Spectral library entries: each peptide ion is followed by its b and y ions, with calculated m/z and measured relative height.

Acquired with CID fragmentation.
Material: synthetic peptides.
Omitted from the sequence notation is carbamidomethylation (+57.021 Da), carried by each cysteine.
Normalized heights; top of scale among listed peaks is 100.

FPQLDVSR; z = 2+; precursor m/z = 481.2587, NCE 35
(814.44,3.00%) y7
(717.39,26.00%) y6
(700.37,5.00%) b6
(601.30,5.00%) b5
(589.33,18.99%) y5
(476.25,8.00%) y4
(407.72,100.00%) y7²⁺
(373.19,3.00%) b3
(361.22,12.00%) y3
(359.20,3.00%) y6²⁺
(262.15,8.00%) y2
(245.13,7.00%) b2
(175.12,1.00%) y1

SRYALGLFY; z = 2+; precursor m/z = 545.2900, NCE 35
(908.50,66.02%) b8
(846.44,4.00%) y7
(761.43,100.00%) b7
(648.35,6.00%) b6
(612.34,6.00%) y5
(591.32,22.00%) b5
(499.26,11.00%) y4
(478.24,8.00%) b4
(454.75,60.99%) b8²⁺
(442.23,3.00%) y3
(407.20,1.00%) b3
(381.22,4.00%) b7²⁺
(329.15,74.02%) y2
(244.14,2.00%) b2
(182.08,21.00%) y1

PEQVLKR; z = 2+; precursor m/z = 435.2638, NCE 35
(772.47,21.00%) y6
(695.41,7.00%) b6
(643.42,100.00%) y5
(567.31,11.00%) b5
(515.37,37.01%) y4
(454.23,10.00%) b4
(416.30,41.99%) y3
(386.74,12.00%) y6²⁺
(355.16,28.00%) b3
(348.21,3.00%) b6²⁺
(322.22,10.00%) y5²⁺
(303.21,12.00%) y2
(258.19,1.00%) y4²⁺
(227.10,32.01%) b2
(175.12,22.00%) y1

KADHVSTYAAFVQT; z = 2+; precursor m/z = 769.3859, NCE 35
(1290.65,38.99%) b12
(1191.58,20.00%) b11
(1044.51,18.99%) b10
(987.48,3.00%) y9
(973.47,10.00%) b9
(902.44,9.00%) b8
(900.45,1.00%) y8
(799.40,2.00%) y7
(739.37,7.00%) b7
(709.86,100.00%) b13²⁺
(705.34,2.00%) y13²⁺
(645.83,56.01%) b12²⁺
(638.33,4.00%) b6
(636.34,8.00%) y6
(596.29,34.01%) b11²⁺
(565.30,2.00%) y5
(551.29,9.00%) b5
(522.76,4.00%) b10²⁺
(494.26,3.00%) y4
(452.23,2.00%) b4
(347.19,3.00%) y3
(248.12,4.00%) y2